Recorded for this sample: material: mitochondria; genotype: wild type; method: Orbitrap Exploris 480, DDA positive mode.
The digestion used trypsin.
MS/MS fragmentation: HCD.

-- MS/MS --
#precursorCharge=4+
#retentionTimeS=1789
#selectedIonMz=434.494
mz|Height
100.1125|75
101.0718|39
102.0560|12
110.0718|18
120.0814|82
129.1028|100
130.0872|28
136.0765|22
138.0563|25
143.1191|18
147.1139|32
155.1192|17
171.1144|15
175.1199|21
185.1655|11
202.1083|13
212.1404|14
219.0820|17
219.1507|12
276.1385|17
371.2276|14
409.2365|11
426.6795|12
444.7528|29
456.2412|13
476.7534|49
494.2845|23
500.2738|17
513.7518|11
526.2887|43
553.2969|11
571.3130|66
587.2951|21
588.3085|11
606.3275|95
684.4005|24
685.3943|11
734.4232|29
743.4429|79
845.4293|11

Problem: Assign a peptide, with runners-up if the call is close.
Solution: KELEALVAM[+15.9949]KPSQFK
ID confidence: 0.99

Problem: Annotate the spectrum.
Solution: 129.1028 y1-H2O | 606.3275 y5 | 120.0814 imm(F) | 571.3130 b5 | 476.7534 y8^2 | 526.2887 y9^2 | 101.0718 imm(Q) | 147.1139 y1 | 734.4232 y6 | 444.7528 y8-CH4SO^2 | 130.0872 y1-NH3 | 684.4005 b6 | 494.2845 y9-CH4SO^2 | 143.1191 internal-VA-CO | 276.1385 internal-M[+15.9949]K | 500.2738 b4 | 219.0820 internal-AM[+15.9949] | 171.1144 internal-VA | 371.2276 b3 | 102.0560 imm(E) | 588.3085 y5-H2O | 553.2969 b5-H2O

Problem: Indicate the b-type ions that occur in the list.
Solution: b3, b4, b5 and b6.